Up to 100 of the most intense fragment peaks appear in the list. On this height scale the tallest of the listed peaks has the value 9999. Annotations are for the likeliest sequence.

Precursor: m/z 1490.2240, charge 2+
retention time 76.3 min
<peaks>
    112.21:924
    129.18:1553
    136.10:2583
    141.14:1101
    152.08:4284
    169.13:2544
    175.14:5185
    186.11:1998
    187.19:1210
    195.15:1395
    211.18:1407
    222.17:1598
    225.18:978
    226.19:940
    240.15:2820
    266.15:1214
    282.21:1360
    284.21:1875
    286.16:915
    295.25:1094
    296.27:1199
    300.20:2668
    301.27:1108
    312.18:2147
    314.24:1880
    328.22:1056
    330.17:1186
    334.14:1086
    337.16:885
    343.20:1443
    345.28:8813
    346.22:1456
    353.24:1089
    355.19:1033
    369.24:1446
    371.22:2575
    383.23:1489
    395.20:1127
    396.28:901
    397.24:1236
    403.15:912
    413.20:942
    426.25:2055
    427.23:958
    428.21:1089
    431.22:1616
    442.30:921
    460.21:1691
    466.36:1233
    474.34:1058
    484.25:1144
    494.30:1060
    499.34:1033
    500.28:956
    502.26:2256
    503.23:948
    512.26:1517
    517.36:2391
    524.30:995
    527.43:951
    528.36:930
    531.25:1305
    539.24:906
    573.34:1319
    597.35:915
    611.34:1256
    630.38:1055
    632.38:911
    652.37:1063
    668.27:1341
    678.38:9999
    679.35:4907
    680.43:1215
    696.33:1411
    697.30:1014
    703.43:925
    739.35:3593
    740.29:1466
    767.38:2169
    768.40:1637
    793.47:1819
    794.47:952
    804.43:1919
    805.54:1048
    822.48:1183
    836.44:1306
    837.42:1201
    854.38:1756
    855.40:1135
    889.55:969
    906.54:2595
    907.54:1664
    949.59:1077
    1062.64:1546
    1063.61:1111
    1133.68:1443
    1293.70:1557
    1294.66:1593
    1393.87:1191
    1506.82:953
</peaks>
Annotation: 175.14 y1 +R | 345.28 y3 +AV | 460.21 y4 +D | 531.25 y5 +A | 678.38 y6 +F | 793.47 y7 +D | 906.54 y8 +I | 1062.64 y10 +GV | 1133.68 y11 +A | 1293.70 y12 +C[+57.0215] | 169.13 b2 +AP | 240.15 b3 +A | 371.22 b4 +M | 502.26 b5 +M | 573.34 b6 +A | 630.38 b7 +G | 767.38 b8 +H | 854.38 b9 +S | 328.22 y3-17 | 442.30 y4-18 | 222.17 b3-18 | 353.24 b4-18 | 484.25 b5-18 | 836.44 b9-18 | 141.14 a2 | 343.20 a4 | 474.34 a5 | 739.35 a8 | 136.10 immonium Y | 503.23 b5 iso1 | 679.35 y6 iso1 | 794.47 y7 iso1 | 855.40 b9 iso1 | 907.54 y8 iso1 | 1294.66 y12 iso1
Ranking: {"APAMMAGHSLGEYSALVC[+57.0215]AGVIDFADAVR": "highly likely"}
Mods: carbamidomethylation on C18
Molecular formula: C129H203N35O40S3
Theoretical neutral mass: 2978.4089 Da
Precursor error: +8.2 ppm
Cleavages seen: 18 of 28
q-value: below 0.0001
Source protein: Malonyl CoA-acyl carrier protein transacylase (fabD, Q8X8I7)
Position in protein: 84-112
Organism: Escherichia coli
Neutral mass: 2978.433 Da

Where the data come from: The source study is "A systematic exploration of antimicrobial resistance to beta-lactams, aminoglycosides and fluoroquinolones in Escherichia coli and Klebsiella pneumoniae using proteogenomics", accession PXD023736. Material from Escherichia coli was analysed. Conditions of this sample: material: cell pellet; medium: Mueller-Hinton II broth; time: overnight culture. Enzyme: trypsin. MS2 spectra: HCD, acquired on Orbitrap Fusion Lumos. MS2 resolution: low (0.5 m/z tolerance).